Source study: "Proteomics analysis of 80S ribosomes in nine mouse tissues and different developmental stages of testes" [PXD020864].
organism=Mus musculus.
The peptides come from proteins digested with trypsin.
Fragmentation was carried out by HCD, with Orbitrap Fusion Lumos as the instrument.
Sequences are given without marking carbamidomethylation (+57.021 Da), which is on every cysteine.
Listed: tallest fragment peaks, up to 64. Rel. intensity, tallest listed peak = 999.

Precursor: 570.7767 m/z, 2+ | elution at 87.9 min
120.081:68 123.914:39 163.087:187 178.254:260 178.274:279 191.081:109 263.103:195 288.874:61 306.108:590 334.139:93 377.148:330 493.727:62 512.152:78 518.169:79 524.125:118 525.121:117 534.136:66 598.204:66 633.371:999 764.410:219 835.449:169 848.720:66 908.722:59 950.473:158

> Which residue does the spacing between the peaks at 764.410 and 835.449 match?
A gap of 71.039 fits alanine (A), residue mass 71.037.

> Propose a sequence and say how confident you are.
#1 (+43.01)-FDAMPFTLR (fairly high, 90%)

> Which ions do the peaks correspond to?
mz,ion
633.371,y5
764.410,y6
835.449,y7
950.473,y8
191.081,b1
306.108,b2
377.148,b3
163.087,a1
120.081,immonium F

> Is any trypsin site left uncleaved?
It has none.

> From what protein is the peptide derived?
Proliferation-associated protein 2G4 (Pa2g4, P50580), residues 273 to 281.